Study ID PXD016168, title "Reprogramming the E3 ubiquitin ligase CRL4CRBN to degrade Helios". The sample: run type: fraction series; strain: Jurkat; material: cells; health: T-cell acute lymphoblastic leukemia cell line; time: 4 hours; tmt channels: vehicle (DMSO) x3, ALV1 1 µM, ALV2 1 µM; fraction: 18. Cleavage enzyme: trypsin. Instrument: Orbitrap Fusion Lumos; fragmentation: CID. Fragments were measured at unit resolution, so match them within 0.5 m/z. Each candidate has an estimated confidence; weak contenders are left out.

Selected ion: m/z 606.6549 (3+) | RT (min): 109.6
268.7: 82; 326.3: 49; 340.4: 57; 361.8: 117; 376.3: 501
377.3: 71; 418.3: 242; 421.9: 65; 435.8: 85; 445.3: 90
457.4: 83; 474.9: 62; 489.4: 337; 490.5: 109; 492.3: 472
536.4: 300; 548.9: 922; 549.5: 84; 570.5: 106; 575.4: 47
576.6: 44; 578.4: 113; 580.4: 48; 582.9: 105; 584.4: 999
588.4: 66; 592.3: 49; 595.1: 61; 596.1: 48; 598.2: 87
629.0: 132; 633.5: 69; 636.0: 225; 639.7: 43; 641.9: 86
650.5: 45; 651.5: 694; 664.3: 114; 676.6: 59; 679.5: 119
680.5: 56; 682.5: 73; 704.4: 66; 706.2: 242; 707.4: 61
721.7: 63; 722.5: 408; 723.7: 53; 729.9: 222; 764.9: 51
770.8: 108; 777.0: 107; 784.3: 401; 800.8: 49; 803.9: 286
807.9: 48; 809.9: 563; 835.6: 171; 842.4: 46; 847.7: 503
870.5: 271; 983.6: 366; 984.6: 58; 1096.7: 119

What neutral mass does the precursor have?
1816.943 Da, the result of (m/z minus 1.00728) times 3.

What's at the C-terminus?
Lysine, K.

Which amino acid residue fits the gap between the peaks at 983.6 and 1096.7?
The gap equals 113.1 and corresponds to leucine or isoleucine (L/I), which has a residue mass of 113.1.

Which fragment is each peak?
376.3: y1, 536.4: y2, 268.7: y2^2, 651.5: y3, 326.3: y3^2, 722.5: y4, 361.8: y4^2, 835.6: y5, 418.3: y5^2, 474.9: y6^2, 870.5: b5, 435.8: b5^2, 983.6: b6, 492.3: b6^2, 1096.7: b7, 548.9: b7^2, 584.4: b8^2, 641.9: b9^2, 704.4: y4-H2O, 679.5: a4, 377.3: y1 13C, 984.6: b6 13C

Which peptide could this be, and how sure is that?
[TMT6plex]-AYQDYILADC[Carbamidomethyl]K[TMT6plex] (very strong)

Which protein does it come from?
SHC SH2 domain-binding protein 1 (SHCBP1, Q8NEM2), residues 84 to 94.